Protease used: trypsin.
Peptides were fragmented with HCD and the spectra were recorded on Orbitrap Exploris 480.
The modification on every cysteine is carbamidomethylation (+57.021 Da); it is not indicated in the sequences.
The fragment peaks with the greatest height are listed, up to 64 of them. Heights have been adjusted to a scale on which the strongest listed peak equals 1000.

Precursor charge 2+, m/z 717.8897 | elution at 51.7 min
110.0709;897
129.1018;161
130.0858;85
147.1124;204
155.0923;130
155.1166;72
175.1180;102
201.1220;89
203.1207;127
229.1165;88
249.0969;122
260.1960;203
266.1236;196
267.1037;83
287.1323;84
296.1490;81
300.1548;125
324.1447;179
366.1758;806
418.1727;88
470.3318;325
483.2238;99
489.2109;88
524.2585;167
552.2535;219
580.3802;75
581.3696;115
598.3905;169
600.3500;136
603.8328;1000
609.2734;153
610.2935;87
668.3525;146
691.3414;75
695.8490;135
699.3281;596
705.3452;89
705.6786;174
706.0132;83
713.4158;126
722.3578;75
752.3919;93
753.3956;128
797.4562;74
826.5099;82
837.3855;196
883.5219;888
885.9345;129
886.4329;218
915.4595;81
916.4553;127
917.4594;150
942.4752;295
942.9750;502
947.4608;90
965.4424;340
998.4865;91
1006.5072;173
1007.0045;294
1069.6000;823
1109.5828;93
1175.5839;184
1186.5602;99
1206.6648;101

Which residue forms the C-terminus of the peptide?
K, that is, lysine.

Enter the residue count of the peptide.
It contains 12 residues.

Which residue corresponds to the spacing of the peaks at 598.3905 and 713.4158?
Spacing 115.0253 -> aspartate (D), residue mass 115.0269.

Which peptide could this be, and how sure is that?
VEHWGLDQPLLK (confident)

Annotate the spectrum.
y1 +K: 147.1124
y2 +L: 260.1960
y4 +PL: 470.3318
y5 +Q: 598.3905
y6 +D: 713.4158
y8 +GL: 883.5219
y9 +W: 1069.6000
y10 +H: 1206.6648
y10(2+): 603.8328
y11(2+) +E: 668.3525
b2 +VE: 229.1165
b3 +H: 366.1758
b4 +W: 552.2535
b5 +G: 609.2734
b6 +L: 722.3578
b7 +D: 837.3855
b8 +Q: 965.4424
b8(2+): 483.2238
b10 +PL: 1175.5839
y1-H2O: 129.1018
y1-NH3: 130.0858
a2: 201.1220
a4: 524.2585
internal HW-CO: 296.1490
internal HW: 324.1447
imm(H): 110.0709

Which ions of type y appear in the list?
y1, y2, y4, y5, y6, y8, y9, y10 and y11.

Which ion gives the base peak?
Identity of m/z 603.8328: y10(2+) - the last 10 residues (HWGLDQPLLK), charge 2+.

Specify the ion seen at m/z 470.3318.
What appears at m/z 470.3318 is y4, namely the last 4 residues (PLLK), charge 1+.